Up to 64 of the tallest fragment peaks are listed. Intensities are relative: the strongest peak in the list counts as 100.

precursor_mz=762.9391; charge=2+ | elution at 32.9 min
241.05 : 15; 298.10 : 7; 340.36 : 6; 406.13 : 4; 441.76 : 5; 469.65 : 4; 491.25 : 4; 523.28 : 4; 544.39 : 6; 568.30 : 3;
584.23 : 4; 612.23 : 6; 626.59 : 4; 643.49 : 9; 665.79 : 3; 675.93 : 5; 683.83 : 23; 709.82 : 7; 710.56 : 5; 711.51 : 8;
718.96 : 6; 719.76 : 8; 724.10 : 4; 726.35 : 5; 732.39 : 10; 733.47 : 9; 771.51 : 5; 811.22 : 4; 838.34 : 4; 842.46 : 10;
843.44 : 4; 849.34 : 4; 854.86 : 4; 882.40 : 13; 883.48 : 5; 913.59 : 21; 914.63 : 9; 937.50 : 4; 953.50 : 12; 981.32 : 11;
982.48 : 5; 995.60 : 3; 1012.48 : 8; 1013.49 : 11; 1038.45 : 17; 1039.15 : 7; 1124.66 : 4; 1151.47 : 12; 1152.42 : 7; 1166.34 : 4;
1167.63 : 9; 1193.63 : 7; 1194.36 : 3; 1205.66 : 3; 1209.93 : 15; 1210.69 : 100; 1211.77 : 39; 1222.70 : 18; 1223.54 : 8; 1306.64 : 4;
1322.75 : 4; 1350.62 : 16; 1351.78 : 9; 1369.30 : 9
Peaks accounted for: 544.39 [y(5)] | 643.49 [y(6) +V] | 771.51 [y(8) +GA] | 842.46 [y(9) +A] | 913.59 [y(10) +A] | 1012.48 [y(11) +V] | 1210.69 [y(13) +PT] | 683.83 [y(14)++ +R] | 612.23 [b(5)] | 811.22 [b(8) +AAG] | 882.40 [b(9) +A] | 981.32 [b(10) +V] | 1038.45 [b(11) +G] | 1151.47 [b(12) +L] | 1222.70 [b(13) +A] | 1350.62 [b(14) +Q] | 995.60 [y(11)-NH3] | 1193.63 [y(13)-NH3] | 298.10 [b(2)-NH3] | 1205.66 [b(13)-NH3] | 584.23 [a(5)] | 953.50 [a(10)] | 1322.75 [a(14)] | 843.44 [y(9) 13C] | 883.48 [b(9) 13C] | 914.63 [y(10) 13C] | 982.48 [b(10) 13C] | 1152.42 [b(12) 13C] | 1211.77 [y(13) 13C] | 1223.54 [b(13) 13C] | 1351.78 [b(14) 13C]
Possible peptides: {"(+57.02)-TRPTVAAGAVGLAQR": "65%"}
Measured neutral mass: 1523.864 Da

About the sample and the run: Taxonomy: Mus musculus. The sample: material: heart ventricle lysate. Proteolysis was carried out with trypsin. The spectra come from LTQ Orbitrap Discovery, and fragmentation was by CID. Expect fragment mass errors of up to 0.5 m/z.